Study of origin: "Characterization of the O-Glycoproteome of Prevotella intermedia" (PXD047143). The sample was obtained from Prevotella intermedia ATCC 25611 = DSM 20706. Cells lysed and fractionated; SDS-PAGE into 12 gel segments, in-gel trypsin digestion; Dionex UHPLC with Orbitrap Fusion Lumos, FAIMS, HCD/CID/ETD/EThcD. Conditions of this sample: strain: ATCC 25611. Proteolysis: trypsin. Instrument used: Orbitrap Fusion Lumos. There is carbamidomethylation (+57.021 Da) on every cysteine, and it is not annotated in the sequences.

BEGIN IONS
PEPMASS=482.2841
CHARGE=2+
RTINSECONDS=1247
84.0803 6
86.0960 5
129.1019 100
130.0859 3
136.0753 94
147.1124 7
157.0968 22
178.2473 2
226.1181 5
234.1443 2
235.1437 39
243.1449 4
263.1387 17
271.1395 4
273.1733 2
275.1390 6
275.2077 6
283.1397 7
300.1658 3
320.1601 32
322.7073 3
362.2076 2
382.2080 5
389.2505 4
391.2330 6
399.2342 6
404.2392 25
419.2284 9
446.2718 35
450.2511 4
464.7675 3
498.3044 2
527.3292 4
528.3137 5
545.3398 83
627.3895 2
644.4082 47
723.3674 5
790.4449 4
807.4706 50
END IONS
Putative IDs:
* GVYVVGNKK (confidence 98%)
Modifications: none
Elemental formula: C44H74N12O12
Calculated monoisotopic mass: 962.5549 Da
Precursor mass error: -1.3 ppm
Share of listed intensity explained: 92%
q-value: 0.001
Residues whose order the peaks leave open: G1-V2
Fragment annotation:
- 147.11: y1
- 275.21: y2
- 389.25: y3
- 446.27: y4
- 545.34: y5
- 273.17: y5^2
- 644.41: y6
- 322.71: y6^2
- 807.47: y7
- 404.24: y7^2
- 157.10: b2
- 320.16: b3
- 419.23: b4
- 130.09: y1-NH3
- 528.31: y5-NH3
- 790.44: y7-NH3
- 129.10: a2
- 391.23: a4
- 235.14: int VY-CO
- 243.14: int NK
- 263.14: int VY
- 271.14: int VGN
- 300.17: int GNK
- 362.21: int VYV
- 399.23: int VGNK
- 84.08: immonium K-NH3
- 136.08: immonium Y